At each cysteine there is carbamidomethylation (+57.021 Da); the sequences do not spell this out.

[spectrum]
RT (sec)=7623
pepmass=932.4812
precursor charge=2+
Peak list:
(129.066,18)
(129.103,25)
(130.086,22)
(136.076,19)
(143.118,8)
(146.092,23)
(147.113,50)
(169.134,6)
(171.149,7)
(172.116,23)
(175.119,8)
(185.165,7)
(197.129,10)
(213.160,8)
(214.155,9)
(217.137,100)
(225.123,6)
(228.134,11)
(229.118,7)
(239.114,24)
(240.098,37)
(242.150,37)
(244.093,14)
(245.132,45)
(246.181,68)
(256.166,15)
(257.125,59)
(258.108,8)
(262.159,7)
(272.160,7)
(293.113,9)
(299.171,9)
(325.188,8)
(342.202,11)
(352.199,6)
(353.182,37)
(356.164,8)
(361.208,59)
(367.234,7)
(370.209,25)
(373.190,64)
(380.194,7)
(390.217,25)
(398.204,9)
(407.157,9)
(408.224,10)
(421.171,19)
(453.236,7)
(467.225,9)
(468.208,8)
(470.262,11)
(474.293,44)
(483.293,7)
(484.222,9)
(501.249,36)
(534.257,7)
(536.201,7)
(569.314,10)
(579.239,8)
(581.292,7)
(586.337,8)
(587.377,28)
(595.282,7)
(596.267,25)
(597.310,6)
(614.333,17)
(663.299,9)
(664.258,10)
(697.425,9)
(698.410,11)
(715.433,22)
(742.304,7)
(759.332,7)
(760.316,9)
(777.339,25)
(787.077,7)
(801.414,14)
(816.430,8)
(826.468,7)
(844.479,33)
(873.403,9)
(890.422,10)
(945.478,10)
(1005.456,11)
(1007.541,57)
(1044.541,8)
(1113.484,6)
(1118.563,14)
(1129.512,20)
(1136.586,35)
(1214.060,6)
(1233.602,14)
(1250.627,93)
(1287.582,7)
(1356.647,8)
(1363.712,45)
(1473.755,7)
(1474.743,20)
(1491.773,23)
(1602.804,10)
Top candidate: MLQQLNEYEQLLDVK, 99%
Mods: none
Chemical formula: C82H134N20O27S
Explained intensity: 70%
Species: Dicentrarchus labrax
Annotation: 147.113 is y1; 246.181 is y2; 361.208 is y3; 474.293 is y4; 587.377 is y5; 715.433 is y6; 844.479 is y7; 1007.541 is y8; 1136.586 is y9; 1250.627 is y10; 1363.712 is y11; 1491.773 is y12; 245.132 is b2; 373.190 is b3; 501.249 is b4; 614.333 is b5; 129.103 is y1-H2O; 130.086 is y1-NH3; 697.425 is y6-H2O; 698.410 is y6-NH3; 826.468 is y7-H2O; 1118.563 is y9-H2O; 1233.602 is y10-NH3; 1473.755 is y12-H2O; 1474.743 is y12-NH3; 1602.804 is y13-NH3; 801.414 is y13-H2O^2; 356.164 is b3-NH3; 484.222 is b4-NH3; 597.310 is b5-NH3; 217.137 is a2; 586.337 is a5; 214.155 is internal LQ-CO; 228.134 is internal LN; 229.118 is internal LD; 240.098 is internal EQ-H2O; 242.150 is internal LQ; 244.093 is internal NE; 257.125 is internal QQ; 258.108 is internal EQ; 293.113 is internal EY; 342.202 is internal LLD; 370.209 is internal LQQ; 407.157 is internal NEY; 421.171 is internal YEQ; 470.262 is internal QLLD; 483.293 is internal LQQL; 534.257 is internal YEQL; 536.201 is internal NEYE; 136.076 is immonium Y

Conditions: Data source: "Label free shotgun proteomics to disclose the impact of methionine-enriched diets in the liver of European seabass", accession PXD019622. The sample was sourced from Dicentrarchus labrax. Sample conditions: material: liver; time: 85 days of feeding. Proteolysis: trypsin. The data come from Q Exactive.